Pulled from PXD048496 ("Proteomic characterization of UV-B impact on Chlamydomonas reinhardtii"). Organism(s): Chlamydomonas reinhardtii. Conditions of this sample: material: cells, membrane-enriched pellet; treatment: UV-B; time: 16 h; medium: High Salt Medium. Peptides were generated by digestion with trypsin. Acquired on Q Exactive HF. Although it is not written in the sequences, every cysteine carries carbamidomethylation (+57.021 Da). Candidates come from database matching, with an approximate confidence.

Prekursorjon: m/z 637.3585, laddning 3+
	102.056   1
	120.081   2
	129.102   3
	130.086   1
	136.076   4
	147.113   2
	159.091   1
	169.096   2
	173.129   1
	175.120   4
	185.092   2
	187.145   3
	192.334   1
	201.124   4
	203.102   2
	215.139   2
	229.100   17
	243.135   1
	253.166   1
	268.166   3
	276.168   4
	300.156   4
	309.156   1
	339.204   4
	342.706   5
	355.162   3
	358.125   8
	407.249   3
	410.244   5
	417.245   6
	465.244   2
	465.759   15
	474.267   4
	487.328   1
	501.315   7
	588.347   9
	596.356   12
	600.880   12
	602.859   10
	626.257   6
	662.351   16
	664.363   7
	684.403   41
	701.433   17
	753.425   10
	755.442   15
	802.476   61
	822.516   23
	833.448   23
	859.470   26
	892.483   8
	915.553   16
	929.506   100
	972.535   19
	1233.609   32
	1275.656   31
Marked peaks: 102.056: imm E, 129.102: y1-18, 130.086: y1-17, 147.113: y1, 185.092: b2-18, 203.102: b2, 342.706: y7(2+), 417.245: y4, 684.403: b7, 753.425: b8-18, 755.442: y8
Rank 1: TTLSAPLSLEAAAPAVAAQK - 90%
Modified residues: none | Chemical formula: C84H144N22O28 | Mass error: +0.9 ppm | Intensity explained: 14% | Bonds covered: 6 of 19 | Protein: Uncharacterized protein (CHLRE_16g696000v5, A0A2K3CS95) | Protein positions: 249-268 | Species: Chlamydomonas reinhardtii | Order not fixed by the main ion series: L3-L7, S8-A12, P14-V16, A17-Q19